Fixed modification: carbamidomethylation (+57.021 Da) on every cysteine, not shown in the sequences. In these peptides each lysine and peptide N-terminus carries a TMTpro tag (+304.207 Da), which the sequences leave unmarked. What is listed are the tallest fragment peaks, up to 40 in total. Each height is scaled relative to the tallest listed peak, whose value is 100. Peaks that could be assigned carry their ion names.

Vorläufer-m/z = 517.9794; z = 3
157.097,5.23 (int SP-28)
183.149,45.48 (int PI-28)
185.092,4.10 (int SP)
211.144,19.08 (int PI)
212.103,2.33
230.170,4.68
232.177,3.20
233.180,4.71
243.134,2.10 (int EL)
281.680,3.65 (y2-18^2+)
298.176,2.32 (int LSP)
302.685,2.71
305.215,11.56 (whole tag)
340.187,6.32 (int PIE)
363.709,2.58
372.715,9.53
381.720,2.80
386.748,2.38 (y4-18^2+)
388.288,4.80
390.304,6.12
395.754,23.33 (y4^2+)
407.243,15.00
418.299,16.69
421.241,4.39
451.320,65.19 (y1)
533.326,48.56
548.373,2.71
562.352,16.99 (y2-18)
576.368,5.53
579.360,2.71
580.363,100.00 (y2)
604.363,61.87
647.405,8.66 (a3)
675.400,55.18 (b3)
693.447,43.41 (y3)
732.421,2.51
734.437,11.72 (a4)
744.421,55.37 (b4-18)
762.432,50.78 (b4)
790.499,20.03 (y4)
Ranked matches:
* QELSPIEK: outside chance
* QELSIPEK: outside chance
The peaks leave doubt about the order of one residue pair.

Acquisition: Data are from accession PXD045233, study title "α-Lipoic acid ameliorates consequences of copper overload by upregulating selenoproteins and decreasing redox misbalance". Species sampled: Mus musculus. Sample details: strain: 3T3-L1; material: preadipocytes; method: TMTpro labelling, no fractionation. Protease for the digest: trypsin. Method used for fragmentation: HCD.